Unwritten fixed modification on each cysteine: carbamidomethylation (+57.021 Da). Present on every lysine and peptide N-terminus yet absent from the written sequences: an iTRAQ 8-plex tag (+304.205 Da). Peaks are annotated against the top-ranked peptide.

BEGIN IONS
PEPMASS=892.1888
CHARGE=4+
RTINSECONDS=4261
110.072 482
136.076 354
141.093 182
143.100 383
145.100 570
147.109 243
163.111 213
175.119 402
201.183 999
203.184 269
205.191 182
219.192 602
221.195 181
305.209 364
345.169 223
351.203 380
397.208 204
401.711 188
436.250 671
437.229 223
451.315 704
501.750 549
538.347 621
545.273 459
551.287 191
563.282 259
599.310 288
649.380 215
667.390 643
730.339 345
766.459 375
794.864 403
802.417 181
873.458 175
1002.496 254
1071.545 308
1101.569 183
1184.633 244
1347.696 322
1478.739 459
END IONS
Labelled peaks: none made
Matches: unidentified

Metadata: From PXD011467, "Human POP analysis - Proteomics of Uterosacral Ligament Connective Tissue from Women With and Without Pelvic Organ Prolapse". The sample was taken from Homo sapiens. The sample: material: uterosacral ligament connective tissue. The protease here was trypsin. Instrument of acquisition: Q Exactive.